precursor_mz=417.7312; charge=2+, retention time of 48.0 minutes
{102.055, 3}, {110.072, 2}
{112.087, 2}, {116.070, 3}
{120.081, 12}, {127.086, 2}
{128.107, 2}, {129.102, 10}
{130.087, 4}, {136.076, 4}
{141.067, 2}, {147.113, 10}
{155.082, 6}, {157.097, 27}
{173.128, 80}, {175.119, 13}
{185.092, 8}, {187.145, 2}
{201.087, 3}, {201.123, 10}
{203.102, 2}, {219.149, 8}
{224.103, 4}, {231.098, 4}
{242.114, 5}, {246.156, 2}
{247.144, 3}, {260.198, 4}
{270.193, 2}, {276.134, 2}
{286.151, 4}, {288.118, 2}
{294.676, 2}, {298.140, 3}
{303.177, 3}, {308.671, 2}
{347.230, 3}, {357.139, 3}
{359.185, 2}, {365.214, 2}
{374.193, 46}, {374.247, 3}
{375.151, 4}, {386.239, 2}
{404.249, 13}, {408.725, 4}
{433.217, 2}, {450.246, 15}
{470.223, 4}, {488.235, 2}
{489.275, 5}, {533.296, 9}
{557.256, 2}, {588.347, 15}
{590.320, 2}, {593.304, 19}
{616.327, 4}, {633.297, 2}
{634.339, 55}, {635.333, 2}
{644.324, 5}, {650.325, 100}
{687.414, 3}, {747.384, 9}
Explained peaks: {"imm(E)": 102.055, "y1-H2O": 129.102, "y1-NH3": 130.087, "y1": 147.113, "a2": 173.128, "b2": 201.123, "y2": 260.198, "int. TEG": 288.118, "y6-H2O++": 308.671, "y3": 347.230, "y7-H2O++": 365.214, "int. TEGS": 375.151, "y4-H2O": 386.239, "y4": 404.249, "precursor-H2O++": 408.725, "b5-H2O": 470.223, "b5": 488.235, "y5": 533.296, "b6-H2O": 557.256, "y6-H2O": 616.327, "y6": 634.339}
First choice: SLTEGSLK 99%
Molecular formula: C35H63N9O14; Calculated monoisotopic mass: 833.4494 Da; Precursor error: -1.9 ppm; Bond coverage: 6 of 7; Source protein: Dihydrolipoyllysine-residue succinyltransferase component of 2-oxoglutarate dehydrogenase complex, mitochondrial (KGD2, P19262); Protein positions: 84-91; Observed mass: 833.448 Da; Peptide ends: one end was not made by the enzyme; Order not shown by the fragments: S1-L2

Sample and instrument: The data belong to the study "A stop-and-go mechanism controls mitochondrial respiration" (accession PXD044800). Material from Saccharomyces cerevisiae was analysed. The study asks how assembly of respiratory complex IV and ATP synthase (complex V) is coordinated in yeast mitochondria, identifying the protein Mra1 as a brake on complex IV assembly. Mitochondria from wild-type and knockout yeast were analysed by complexome profiling (blue-native gel slices) and by differential label-free proteomics of triplicate mitochondrial preparations. Sample details: material: mitochondria. Proteolytic enzyme: trypsin. Instrument used: Orbitrap Exploris 480.